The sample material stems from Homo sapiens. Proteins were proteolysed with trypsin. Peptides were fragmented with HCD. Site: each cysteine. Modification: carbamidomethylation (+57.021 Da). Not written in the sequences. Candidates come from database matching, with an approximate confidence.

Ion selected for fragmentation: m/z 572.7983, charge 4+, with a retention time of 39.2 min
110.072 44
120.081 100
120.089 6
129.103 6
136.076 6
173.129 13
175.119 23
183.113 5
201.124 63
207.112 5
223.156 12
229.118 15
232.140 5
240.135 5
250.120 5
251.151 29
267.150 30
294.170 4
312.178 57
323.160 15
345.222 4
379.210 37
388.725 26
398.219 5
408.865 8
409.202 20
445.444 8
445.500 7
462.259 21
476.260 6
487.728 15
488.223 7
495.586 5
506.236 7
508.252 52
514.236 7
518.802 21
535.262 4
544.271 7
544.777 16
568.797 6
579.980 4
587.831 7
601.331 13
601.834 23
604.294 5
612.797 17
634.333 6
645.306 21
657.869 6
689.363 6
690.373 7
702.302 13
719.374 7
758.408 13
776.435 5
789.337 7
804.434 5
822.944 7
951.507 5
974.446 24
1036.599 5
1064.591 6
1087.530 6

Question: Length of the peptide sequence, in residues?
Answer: 19 residues.

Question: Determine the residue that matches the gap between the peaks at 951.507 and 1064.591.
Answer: The difference is 113.084, which corresponds to leucine or isoleucine (L/I), residue mass 113.084.

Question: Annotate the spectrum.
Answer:
y1 +R 175.12
y2 +G 232.14
y3 +F 379.21
y4 +E 508.25
y5 +H 645.31
y5(2+) 323.16
y8 +SNQ 974.45
y8(2+) 487.73
y9 +L 1087.53
y9(2+) 544.27
y10(2+) +H 612.80
y10(3+) 408.87
y12(3+) +FL 495.59
b4 506.24
b5 +K 634.33
b7 +GI 804.43
b8 +F 951.51
b8(2+) 476.26
b9 +L 1064.59
b10(2+) +H 601.33
b11(2+) +L 657.87
b13(2+) +SN 758.41
y9-H2O(2+) 535.26
b4-H2O 488.22
a2 207.11
a9 1036.60
int(LS-CO) 173.13
int(LS-H2O) 183.11
int(LS) 201.12
int(LH-CO) 223.16
int(LH) 251.15
int(FLH) 398.22
H immonium 110.07
F immonium 120.08

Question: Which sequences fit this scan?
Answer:
1. SFRDKGIFLHLSNQHEFGR, probability 0.99

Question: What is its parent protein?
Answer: Multifunctional procollagen lysine hydroxylase and glycosyltransferase LH3 (PLOD3, O60568), residues 496 to 514.

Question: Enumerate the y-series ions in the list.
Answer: y1, y2, y3, y4, y5, y8, y9, y10 and y12.

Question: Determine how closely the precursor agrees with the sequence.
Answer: The deviation from the calculated m/z of 572.7975 is +1.3 ppm.

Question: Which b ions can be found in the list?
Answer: b4, b5, b7, b8, b9, b10, b11 and b13.